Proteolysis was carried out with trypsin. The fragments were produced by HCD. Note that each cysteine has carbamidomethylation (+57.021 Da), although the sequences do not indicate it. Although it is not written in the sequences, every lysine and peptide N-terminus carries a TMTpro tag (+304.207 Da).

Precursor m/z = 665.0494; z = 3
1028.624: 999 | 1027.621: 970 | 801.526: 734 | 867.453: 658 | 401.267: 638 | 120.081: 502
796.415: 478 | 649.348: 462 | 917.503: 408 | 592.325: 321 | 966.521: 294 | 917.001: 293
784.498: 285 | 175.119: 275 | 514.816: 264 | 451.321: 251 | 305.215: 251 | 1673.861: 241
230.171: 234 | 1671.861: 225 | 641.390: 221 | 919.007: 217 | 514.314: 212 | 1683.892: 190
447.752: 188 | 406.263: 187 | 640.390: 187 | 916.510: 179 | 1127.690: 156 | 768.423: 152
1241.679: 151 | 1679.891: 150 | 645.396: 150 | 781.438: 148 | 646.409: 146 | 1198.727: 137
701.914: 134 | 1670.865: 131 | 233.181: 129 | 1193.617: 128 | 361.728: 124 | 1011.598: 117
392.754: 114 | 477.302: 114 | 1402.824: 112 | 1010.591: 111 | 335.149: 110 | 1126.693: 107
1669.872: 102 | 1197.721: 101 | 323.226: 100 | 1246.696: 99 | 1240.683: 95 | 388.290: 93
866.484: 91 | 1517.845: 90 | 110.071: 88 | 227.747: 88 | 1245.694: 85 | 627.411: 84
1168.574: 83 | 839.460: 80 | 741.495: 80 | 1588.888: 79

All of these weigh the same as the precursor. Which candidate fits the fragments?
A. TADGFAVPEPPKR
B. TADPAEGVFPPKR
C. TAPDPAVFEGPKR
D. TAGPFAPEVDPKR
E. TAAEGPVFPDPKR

A = TADGFAVPEPPKR. Matched b and y ions: 14 for A, 6 for B, 3 for C, 3 for D and 3 for E.

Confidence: near certain
Ion assignments: 175.12 (y1); 801.53 (y4); 401.27 (y4++); 1027.62 (y6); 514.31 (y6++); 1126.69 (y7); 1197.72 (y8); 406.26 (b1); 477.30 (b2); 592.33 (b3); 649.35 (b4); 796.42 (b5); 867.45 (b6); 966.52 (b7); 784.50 (y4-NH3); 392.75 (y4-NH3++); 1010.59 (y6-NH3); 768.42 (a5); 839.46 (a6); 627.41 (int(PPK)); 120.08 (Imm-F); 305.22 (tag ion); 514.82 (y6++ isotope); 1011.60 (y6-NH3 isotope); 1028.62 (y6 isotope); 1198.73 (y8 isotope)